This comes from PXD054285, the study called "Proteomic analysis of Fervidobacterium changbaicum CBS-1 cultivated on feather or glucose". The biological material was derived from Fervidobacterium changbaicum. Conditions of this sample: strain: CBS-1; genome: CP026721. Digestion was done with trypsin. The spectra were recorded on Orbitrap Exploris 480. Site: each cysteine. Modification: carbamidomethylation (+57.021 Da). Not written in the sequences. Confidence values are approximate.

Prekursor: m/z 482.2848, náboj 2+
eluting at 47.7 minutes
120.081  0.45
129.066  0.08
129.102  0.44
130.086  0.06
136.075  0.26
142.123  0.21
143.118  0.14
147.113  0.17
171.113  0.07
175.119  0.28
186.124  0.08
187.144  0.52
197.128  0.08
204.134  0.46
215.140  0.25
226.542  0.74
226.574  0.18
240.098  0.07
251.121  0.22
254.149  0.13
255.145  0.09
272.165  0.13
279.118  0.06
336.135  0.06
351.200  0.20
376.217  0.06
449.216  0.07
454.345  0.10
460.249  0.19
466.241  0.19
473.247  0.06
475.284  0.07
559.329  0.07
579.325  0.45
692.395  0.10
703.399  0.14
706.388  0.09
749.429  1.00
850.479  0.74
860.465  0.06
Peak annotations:
- 136.08: imm(Y)
- 143.12: GI-CO internal
- 171.11: GI internal
- 175.12: y1
- 187.14: a2
- 197.13: b2-H2O
- 215.14: b2
- 254.15: b3-H2O
- 449.22: y3-NH3
- 466.24: y3
- 579.33: y4
- 749.43: y6
- 850.48: y7
Peptide call: ITGILYQR
Certainty: 0.99
Alternative assignments: none in contention
Modifications: none; Theoretical neutral mass: 962.5549 Da; Explained intensity: 48%; Cleavages seen: 5 of 7; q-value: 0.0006; Organism: Fervidobacterium changbaicum; Measured neutral mass: 962.555 Da